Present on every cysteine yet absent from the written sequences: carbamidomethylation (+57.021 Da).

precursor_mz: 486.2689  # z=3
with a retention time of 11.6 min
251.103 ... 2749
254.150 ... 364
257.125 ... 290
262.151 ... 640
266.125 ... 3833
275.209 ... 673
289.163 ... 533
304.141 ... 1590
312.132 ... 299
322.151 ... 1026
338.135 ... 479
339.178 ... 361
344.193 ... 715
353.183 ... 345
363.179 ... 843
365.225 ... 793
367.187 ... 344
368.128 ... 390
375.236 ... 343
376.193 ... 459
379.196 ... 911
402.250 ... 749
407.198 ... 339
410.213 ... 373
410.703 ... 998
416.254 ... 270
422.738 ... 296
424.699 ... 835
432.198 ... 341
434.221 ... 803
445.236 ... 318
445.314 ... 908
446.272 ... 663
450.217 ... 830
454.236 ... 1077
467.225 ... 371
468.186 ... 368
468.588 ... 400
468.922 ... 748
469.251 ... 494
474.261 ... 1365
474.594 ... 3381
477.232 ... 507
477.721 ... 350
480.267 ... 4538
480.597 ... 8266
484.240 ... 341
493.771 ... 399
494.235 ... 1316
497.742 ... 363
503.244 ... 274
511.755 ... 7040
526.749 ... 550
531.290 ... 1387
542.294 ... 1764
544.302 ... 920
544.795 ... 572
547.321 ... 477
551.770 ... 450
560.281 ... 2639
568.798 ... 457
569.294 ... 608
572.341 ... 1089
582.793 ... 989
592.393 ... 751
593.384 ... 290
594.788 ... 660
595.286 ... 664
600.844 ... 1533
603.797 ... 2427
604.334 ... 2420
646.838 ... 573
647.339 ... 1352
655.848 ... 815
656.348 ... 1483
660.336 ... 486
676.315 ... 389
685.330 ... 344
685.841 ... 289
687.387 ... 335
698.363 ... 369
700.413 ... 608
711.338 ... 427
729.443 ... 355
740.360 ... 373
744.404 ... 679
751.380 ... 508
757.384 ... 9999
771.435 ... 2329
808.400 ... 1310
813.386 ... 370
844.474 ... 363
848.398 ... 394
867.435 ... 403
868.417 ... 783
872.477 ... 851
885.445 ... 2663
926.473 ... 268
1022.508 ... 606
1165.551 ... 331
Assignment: QQLDKDHFGIKK
Confidence: firm, 99%
Could also be: none close
Explained intensity: 26%; Bonds covered: 8 of 11; Neutral mass: 1455.785 Da; Residues the ladder does not order: D4-K5, G9-I10
Peak labels: 275.209 y2, 445.314 y4, 592.393 y5, 729.443 y6, 365.225 y6^2, 844.474 y7, 422.738 y7^2, 544.302 y9^2, 600.844 y10^2, 257.125 b2, 655.848 b11^2, 656.348 y11-NH3^2, 353.183 b3-NH3, 467.225 b4-H2O, 711.338 b6-NH3, 848.398 b7-NH3, 424.699 b7-NH3^2, 497.742 b8-H2O^2, 526.749 b9-NH3^2, 1165.551 b10-NH3, 582.793 b10-H2O^2, 646.838 b11-H2O^2, 647.339 b11-NH3^2, 480.267 precursor-H2O^3, 480.597 precursor-NH3^3
Looks chimeric with: YGM(+15.99)GTAISR, charge 2, m/z 486.23; its peaks: 262.151 y2, 368.128 b3, 375.236 y3, 446.272 y4, 547.321 y5, 751.380 y7, 808.400 y8

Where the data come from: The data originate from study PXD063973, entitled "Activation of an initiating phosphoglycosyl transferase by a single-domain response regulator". Source species: Myxococcus xanthus DK 1622. The sample: strain: DK1622 background; material: cells. The digestion used trypsin. MS2 spectra: HCD, acquired on Orbitrap Exploris 480.